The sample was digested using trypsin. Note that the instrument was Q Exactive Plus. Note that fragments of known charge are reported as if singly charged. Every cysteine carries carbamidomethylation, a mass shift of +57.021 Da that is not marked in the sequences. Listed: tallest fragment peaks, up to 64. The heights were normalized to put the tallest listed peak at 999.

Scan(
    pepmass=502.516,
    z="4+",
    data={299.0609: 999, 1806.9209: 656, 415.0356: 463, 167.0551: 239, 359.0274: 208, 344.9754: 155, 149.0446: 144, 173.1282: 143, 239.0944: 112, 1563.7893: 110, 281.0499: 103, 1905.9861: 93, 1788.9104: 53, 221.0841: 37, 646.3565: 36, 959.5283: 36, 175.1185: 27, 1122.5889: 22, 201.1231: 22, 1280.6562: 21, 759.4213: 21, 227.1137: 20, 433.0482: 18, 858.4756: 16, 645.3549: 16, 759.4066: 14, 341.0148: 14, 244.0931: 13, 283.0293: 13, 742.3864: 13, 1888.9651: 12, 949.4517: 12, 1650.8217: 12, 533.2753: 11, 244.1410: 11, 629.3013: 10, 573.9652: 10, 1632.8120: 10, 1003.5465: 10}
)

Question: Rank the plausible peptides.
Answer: TVSRPWGTYTVLEEGRR
Conf.: 0.99

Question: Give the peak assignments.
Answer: 1806.9209 is y15, 173.1282 is a2, 1563.7893 is y13, 1905.9861 is y16, 1788.9104 is y15-H2O, 959.5283 is y8, 175.1185 is y1, 1122.5889 is y9, 201.1231 is b2, 1280.6562 is y11, 858.4756 is y7, 759.4066 is y6, 742.3864 is y6-NH3, 1888.9651 is y16-NH3, 629.3013 is y5-NH3, 573.9652 is y14 3+

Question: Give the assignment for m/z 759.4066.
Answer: m/z 759.4066: y6, the last 6 residues (LEEGRR), charge 1+.

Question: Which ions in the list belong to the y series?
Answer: y1, y6, y7, y8, y9, y11, y13, y14, y15 and y16.

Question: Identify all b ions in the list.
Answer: b2.